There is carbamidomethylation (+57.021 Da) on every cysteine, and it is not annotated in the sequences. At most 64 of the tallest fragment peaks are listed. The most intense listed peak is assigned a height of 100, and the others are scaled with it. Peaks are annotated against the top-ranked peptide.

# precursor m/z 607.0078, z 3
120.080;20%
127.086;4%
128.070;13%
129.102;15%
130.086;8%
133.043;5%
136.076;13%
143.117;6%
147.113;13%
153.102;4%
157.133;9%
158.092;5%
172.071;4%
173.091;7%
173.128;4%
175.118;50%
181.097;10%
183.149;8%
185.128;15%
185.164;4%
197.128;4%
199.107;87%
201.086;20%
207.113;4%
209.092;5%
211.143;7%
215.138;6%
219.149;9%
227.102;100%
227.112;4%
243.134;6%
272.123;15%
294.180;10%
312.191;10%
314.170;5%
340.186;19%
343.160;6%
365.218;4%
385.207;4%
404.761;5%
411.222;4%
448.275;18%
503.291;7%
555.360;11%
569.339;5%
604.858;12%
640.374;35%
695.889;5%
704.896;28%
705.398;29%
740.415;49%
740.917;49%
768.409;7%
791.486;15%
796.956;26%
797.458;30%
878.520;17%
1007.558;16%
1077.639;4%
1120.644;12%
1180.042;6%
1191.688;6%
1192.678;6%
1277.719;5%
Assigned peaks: 128.070 a1, 157.133 AL-CO internal, 158.092 y1-NH3, 173.091 AE-CO internal, 175.118 y1, 185.128 AL internal, 199.107 a2, 201.086 AE internal, 209.092 b2-H2O, 215.138 LE-CO internal, 227.102 b2, 243.134 LE internal, 272.123 AEA internal, 312.191 a3, 314.170 LAE internal, 340.186 b3, 343.160 AEAA internal, 385.207 ALAE internal, 404.761 y7^2, 411.222 b4, 448.275 y8^2, 555.360 y5, 569.339 y10^2, 604.858 y11^2, 640.374 y12^2, 695.889 y13-H2O^2, 704.896 y13^2, 705.398 y13^2 isotope, 740.415 y14^2, 740.917 y14^2 isotope, 791.486 y7-NH3, 796.956 y15^2, 797.458 y15^2 isotope, 878.520 y8-NH3, 1007.558 y9-NH3, 1120.644 y10-NH3, 1191.688 y11-NH3
Potential peptides:
  (+26)-EALAEAALESPRPALVR (confidence 0.90)
Explained intensity: 79% | Backbone bonds with an ion: 10 of 16 | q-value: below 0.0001

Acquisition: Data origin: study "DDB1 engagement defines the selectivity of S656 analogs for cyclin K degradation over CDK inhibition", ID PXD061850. The analysed material came from Homo sapiens. The study characterises S656, a molecular glue degrader that drives CRL4-dependent degradation of cyclin K, found in a phenotypic screen of primary acute myeloid leukemia specimens. Whole-proteome mass spectrometry compared OCI-AML5 cells treated for 5 hours with 8 µM S656 or DMSO vehicle in biological triplicate. Sample details: strain: OCI-AML5; material: cells. Proteolysis: trypsin. Mass spectrometer Q Exactive HF, fragmentation HCD.